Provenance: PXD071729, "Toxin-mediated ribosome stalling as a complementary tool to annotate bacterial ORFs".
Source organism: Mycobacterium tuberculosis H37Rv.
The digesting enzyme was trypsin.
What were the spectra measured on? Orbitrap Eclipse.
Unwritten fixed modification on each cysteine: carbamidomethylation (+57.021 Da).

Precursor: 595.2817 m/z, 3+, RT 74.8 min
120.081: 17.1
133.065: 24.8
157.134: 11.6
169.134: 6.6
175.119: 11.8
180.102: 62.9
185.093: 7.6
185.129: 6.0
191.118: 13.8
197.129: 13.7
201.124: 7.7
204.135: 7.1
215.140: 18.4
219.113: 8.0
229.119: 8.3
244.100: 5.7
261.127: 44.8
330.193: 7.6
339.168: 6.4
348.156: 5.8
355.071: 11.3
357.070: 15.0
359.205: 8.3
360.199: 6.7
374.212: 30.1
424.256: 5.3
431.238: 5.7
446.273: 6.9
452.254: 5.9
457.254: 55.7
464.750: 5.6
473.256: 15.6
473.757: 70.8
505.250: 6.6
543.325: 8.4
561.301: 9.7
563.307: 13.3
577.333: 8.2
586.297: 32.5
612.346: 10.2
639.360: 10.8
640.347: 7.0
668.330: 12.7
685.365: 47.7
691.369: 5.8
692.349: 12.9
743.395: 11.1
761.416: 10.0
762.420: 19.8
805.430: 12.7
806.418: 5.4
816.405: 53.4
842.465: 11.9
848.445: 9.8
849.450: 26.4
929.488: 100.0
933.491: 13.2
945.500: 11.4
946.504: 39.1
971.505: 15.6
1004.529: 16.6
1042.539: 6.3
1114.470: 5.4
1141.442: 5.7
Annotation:
175.119,y1
201.124,a2
229.119,b2
668.330,y5
1114.470,y9
Best match: IDNTILDTDDPCHVR (0.90)
PTMs: only the fixed ones
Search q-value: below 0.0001
From protein: Possible acyl-CoA dehydrogenase FadE36 (fadE36, O69727)
Organism: Mycobacterium tuberculosis
Precursor neutral mass: 1782.823 Da
Order not shown by the fragments: I1-D2, N3-L6, D7-D10, P11-V14
Probable second peptide in the scan: LM[Oxidation]LMVEPGAGR (2+), giving b2 261.127, y4 360.199, b3 374.212, y5 457.254, b4 505.250, y6 586.297, y7 685.365, y8 816.405, y9 929.488